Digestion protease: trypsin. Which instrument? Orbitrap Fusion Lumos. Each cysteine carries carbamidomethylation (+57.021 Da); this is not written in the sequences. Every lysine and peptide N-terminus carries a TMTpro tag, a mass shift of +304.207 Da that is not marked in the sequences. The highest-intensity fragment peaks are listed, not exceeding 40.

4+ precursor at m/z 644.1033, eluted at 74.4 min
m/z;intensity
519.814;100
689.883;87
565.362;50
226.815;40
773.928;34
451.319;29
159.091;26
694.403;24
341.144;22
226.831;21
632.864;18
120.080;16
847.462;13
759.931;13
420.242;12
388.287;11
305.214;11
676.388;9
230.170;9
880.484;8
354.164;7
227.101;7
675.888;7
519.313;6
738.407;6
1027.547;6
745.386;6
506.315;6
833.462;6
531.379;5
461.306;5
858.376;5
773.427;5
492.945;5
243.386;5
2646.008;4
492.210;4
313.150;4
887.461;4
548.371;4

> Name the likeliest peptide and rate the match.
DWKPENPAFWENK
Assignment confidence: confident

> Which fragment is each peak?
Imm-F	120.080
Imm-W	159.091
internal PE	227.101
whole tag	305.214
internal PEN	341.144
b1	420.242
y1	451.319
b3²⁺	519.814
y2	565.362
b5²⁺	632.864
y3-H2O	676.388
b6²⁺	689.883
y3	694.403
b7²⁺	738.407
b8²⁺	773.928
b9²⁺	847.462
y4	880.484
y5	1027.547

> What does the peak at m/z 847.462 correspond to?
m/z 847.462, ion b9²⁺, the first 9 residues (DWKPENPAF), charge 2+.

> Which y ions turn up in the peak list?
y1, y2, y3, y4 and y5.

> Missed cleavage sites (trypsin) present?
No missed sites.